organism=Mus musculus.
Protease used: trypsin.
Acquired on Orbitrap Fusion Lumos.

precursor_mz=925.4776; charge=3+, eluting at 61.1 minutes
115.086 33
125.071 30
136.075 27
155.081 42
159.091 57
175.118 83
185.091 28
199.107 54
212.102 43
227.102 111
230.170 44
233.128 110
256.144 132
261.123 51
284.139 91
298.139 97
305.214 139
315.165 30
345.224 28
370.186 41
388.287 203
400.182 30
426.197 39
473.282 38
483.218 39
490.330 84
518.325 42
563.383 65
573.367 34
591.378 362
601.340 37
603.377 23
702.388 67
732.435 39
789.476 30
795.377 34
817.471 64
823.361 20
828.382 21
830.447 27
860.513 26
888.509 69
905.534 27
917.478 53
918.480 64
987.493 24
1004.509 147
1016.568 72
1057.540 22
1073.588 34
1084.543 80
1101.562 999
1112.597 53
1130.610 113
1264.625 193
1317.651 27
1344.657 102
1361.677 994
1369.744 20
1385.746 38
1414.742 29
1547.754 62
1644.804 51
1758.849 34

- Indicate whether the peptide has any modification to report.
  Yes, a TMTpro tag on K3.

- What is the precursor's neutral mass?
  The expression (m/z − 1.00728) × 3 evaluates to 2773.411 Da.

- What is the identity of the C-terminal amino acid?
  Arginine, i.e. R.

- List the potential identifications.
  {"TGK[+304.2071]PEAQGGPWPYPSSQTQQAVR": "99%"}

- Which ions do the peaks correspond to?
  136.075 [immonium Y]; 155.081 [int GP]; 159.091 [immonium W]; 175.118 [y1]; 185.091 [int PS]; 199.107 [int PE-CO]; 212.102 [int GGP]; 227.102 [int PE]; 233.128 [int PY-CO]; 256.144 [int PW-CO]; 261.123 [int PY]; 284.139 [int PW]; 298.139 [int PEA]; 305.214 [intact tag]; 345.224 [y3]; 400.182 [int PSSQ]; 426.197 [int PEAQ]; 473.282 [y4]; 483.218 [int PEAQG]; 490.330 [int GK[+304.2071]]; 563.383 [a3]; 573.367 [b3-H2O]; 591.378 [b3]; 601.340 [y5]; 702.388 [y6]; 789.476 [a5]; 817.471 [b5]; 830.447 [y7]; 860.513 [a6]; 888.509 [b6]; 917.478 [y8]; 1004.509 [y9]; 1016.568 [b7]; 1073.588 [b8]; 1084.543 [y10-NH3]; 1101.562 [y10]; 1112.597 [b9-H2O]; 1130.610 [b9]; 1264.625 [y11]; 1344.657 [y12-NH3]; 1361.677 [y12]; 1547.754 [y13]; 1644.804 [y14]; 1758.849 [y16]